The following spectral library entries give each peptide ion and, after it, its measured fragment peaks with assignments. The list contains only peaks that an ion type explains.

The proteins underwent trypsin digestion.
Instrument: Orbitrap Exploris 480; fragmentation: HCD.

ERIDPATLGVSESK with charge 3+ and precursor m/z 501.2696
[129.103, 2485] (y1-H2O)
[130.087, 422] (y1-NH3)
[147.114, 872] (y1)
[157.098, 596] (GV internal)
[191.120, 611] (b3-H2O++)
[217.084, 573] (SE internal)
[234.146, 2212] (y2)
[306.163, 777] (b5++)
[345.178, 729] (y3-H2O)
[363.188, 506] (y3)
[383.201, 969] (b7-H2O++)
[392.205, 665] (b7++)
[450.222, 2869] (y4)
[468.256, 487] (b9-H2O++)
[485.765, 561] (y10-H2O++)
[495.269, 597] (p-H2O+++)
[495.605, 798] (p-H2O+++ M+1)
[514.264, 6465] (b4)
[549.291, 1702] (y5)
[588.307, 686] (y6-H2O)
[606.313, 10000] (y6)
[611.317, 2069] (b5)
[654.361, 971] (a6)
[682.355, 3850] (b6)
[719.393, 2457] (y7)
[755.410, 414] (a7)
[765.396, 4351] (b7-H2O)
[783.407, 3254] (b7)
[802.443, 1559] (y8-H2O)
[820.451, 1707] (y8)
[953.519, 487] (b9)
Reliability: 99%

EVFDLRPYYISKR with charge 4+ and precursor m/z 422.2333
[120.081, 10000] (imm(F))
[136.076, 3203] (imm(Y))
[175.120, 3507] (y1)
[201.125, 1576] (a2)
[252.169, 463] (y4++)
[390.248, 4698] (y3)
[399.240, 2341] (y9+++)
[437.580, 2023] (y10+++)
[486.602, 2065] (y11+++)
[541.814, 1007] (y8++)
[598.357, 4579] (y9++)
[655.868, 5144] (y10++)
[666.397, 928] (y5)
[926.518, 684] (y7)
Reliability: 99%

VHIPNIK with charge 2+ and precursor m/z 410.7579
[110.072, 3645] (imm(H))
[129.103, 4436] (y1-H2O)
[130.087, 1624] (y1-NH3)
[147.113, 2469] (y1)
[209.141, 2021] (a2)
[212.105, 1436] (PN internal)
[223.157, 1777] (HI-CO internal)
[237.136, 7173] (b2)
[251.152, 1782] (HI internal)
[325.187, 1902] (IPN internal)
[350.219, 3542] (b3)
[361.224, 10000] (y6++)
[374.239, 638] (y3)
[471.294, 9292] (y4)
[584.380, 6504] (y5)
Reliability: 98%